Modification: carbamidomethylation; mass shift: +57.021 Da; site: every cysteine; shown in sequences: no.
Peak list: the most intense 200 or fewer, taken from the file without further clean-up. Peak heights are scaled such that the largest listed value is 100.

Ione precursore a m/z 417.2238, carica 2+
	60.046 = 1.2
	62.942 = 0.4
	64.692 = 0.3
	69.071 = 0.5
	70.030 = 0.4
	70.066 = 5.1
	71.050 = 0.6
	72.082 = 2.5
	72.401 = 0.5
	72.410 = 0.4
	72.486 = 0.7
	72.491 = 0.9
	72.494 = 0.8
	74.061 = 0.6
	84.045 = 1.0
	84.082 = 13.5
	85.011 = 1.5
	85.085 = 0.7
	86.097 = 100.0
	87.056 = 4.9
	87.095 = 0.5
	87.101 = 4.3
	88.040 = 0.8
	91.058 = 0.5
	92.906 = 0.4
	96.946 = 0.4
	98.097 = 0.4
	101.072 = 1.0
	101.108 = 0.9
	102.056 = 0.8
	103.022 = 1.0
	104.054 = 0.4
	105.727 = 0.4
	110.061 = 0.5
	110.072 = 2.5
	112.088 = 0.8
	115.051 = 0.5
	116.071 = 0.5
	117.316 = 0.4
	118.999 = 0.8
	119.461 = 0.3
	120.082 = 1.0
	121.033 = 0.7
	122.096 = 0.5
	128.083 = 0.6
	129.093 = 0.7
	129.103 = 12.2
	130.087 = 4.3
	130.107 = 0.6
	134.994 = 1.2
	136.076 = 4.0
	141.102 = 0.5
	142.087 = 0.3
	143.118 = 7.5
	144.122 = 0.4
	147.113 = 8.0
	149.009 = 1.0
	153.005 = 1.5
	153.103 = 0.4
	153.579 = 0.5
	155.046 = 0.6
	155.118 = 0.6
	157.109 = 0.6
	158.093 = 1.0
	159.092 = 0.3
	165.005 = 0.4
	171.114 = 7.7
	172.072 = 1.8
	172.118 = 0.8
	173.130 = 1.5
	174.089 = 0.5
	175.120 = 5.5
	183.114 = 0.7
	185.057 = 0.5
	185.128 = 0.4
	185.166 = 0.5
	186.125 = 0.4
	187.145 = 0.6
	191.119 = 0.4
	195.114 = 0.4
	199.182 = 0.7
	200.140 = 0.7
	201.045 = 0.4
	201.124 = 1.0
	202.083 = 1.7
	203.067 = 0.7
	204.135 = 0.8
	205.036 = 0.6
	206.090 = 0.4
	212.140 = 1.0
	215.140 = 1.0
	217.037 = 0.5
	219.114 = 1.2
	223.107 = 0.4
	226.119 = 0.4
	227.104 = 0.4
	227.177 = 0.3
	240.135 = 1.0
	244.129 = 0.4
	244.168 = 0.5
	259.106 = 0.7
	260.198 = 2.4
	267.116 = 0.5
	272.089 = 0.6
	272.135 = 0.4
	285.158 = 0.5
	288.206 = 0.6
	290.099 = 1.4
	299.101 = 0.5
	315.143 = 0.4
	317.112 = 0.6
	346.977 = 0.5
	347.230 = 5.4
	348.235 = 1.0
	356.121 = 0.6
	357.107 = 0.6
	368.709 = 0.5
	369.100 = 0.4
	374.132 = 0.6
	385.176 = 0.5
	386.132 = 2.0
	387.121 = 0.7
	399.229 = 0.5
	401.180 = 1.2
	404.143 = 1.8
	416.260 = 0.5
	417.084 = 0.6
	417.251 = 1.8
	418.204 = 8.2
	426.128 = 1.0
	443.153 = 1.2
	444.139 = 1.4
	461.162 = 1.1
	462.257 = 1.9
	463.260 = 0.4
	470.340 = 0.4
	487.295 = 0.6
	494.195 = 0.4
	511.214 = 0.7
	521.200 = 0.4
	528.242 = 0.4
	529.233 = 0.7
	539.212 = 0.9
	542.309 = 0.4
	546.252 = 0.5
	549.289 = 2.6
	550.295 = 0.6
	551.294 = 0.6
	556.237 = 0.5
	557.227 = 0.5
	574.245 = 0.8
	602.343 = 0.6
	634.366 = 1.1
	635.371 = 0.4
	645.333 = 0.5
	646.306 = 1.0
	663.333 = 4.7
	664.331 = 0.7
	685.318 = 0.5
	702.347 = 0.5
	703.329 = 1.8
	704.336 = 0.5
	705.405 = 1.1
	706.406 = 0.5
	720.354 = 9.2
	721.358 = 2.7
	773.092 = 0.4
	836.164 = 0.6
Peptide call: LGNSDSIK
Match probability: 0.99
Elemental formula: C34H60N10O14; Precursor error: +4.8 ppm; Backbone bonds with an ion: 7 of 7; Neutral mass: 832.433 Da; Order not fixed by the main ion series: none
Peaks accounted for:
147.113 → y1
260.198 → y2
347.230 → y3
462.257 → y4
549.289 → y5
663.333 → y6
720.354 → y7
171.114 → b2
285.158 → b3
574.245 → b6
129.103 → y1-H2O
130.087 → y1-NH3
646.306 → y6-NH3
702.347 → y7-H2O
703.329 → y7-NH3
153.103 → b2-H2O
556.237 → b6-H2O
557.227 → b6-NH3
143.118 → a2
546.252 → a6
172.072 → GN internal
173.130 → SI-CO internal
174.089 → NS-CO internal
183.114 → SI-H2O internal
185.057 → SD-H2O internal
201.124 → SI internal
202.083 → NS internal
203.067 → SD internal
259.106 → GNS internal
272.089 → SDS-H2O internal
290.099 → SDS internal
299.101 → NSD-H2O internal
317.112 → NSD internal
374.132 → GNSD internal
404.143 → NSDS internal
60.046 → imm. S
84.082 → imm. K-NH3
86.097 → imm. L/I
87.056 → imm. N
88.040 → imm. D
101.108 → imm. K
85.085 → imm. K-NH3 isotope
87.101 → imm. L/I isotope
130.107 → y1-H2O isotope
144.122 → a2 isotope
172.118 → b2 isotope
348.235 → y3 isotope
463.260 → y4 isotope
550.295 → y5 isotope
664.331 → y6 isotope
704.336 → y7-NH3 isotope
721.358 → y7 isotope

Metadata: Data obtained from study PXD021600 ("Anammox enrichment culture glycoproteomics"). The study's record names Candidatus Kuenenia stuttgartensis and Candidatus Brocadia sapporoensis. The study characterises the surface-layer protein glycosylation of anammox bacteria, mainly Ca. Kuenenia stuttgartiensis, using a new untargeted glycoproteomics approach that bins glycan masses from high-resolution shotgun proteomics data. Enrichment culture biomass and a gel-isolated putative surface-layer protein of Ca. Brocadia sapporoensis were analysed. Experimental condition: material: enrichment culture biomass. The proteins were cleaved with trypsin. Instrument: Q Exactive, HCD.